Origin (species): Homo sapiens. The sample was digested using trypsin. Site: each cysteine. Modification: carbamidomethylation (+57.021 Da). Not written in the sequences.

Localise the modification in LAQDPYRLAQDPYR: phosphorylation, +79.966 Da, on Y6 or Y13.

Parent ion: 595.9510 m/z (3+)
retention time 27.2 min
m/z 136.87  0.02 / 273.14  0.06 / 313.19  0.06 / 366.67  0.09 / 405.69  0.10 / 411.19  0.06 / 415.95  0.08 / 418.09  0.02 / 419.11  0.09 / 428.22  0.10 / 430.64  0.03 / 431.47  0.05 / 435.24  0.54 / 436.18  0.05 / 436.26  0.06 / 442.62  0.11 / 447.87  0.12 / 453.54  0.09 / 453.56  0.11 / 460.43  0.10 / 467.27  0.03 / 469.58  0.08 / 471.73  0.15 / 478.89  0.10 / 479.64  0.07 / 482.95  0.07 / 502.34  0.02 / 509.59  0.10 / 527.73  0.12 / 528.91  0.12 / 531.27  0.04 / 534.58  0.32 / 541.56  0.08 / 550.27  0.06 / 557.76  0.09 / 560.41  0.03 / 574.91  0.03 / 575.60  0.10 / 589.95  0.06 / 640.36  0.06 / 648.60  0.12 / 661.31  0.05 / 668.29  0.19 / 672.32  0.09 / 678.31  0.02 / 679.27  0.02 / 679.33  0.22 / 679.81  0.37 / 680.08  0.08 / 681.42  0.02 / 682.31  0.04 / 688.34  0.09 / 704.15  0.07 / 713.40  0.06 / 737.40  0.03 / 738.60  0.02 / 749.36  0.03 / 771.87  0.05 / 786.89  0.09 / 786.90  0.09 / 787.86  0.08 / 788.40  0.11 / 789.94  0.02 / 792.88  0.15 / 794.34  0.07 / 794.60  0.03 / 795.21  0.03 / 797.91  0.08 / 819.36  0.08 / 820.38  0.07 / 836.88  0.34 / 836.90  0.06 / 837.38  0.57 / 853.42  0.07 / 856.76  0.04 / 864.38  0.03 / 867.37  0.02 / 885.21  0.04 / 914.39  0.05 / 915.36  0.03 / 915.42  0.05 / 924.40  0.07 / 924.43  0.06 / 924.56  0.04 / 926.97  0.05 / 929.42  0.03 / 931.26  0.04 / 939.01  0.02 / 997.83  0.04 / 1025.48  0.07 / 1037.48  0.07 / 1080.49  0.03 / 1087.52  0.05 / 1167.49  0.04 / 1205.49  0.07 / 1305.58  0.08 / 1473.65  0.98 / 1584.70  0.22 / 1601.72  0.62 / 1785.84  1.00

There is a fit between y3 at 435.24, y4 at 550.27 and b8 at 1037.48 and Y6, and none between y3 at 435.24, y4 at 550.27 and b8 at 1037.48 and Y13. The site is Y6, that is, LAQDPY[+79.9663]RLAQDPYR.

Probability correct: 99%
Identified fragments:
| m/z | ion |
|---|---|
| 435.24 | y3 |
| 550.27 | y4 |
| 678.31 | y5 |
| 749.36 | y6 |
| 679.81 | y10++ |
| 1473.65 | y11 |
| 1601.72 | y12 |
| 534.58 | y12+++ |
| 836.88 | y13++ |
| 313.19 | b3 |
| 428.22 | b4 |
| 924.40 | b7 |
| 1037.48 | b8 |
| 366.67 | y6-NH3++ |
| 1584.70 | y12-NH3 |
| 411.19 | b4-NH3 |
| 589.95 | parent-H2O+++ |
| 1785.84 | parent |
| 837.38 | y13++ isotope |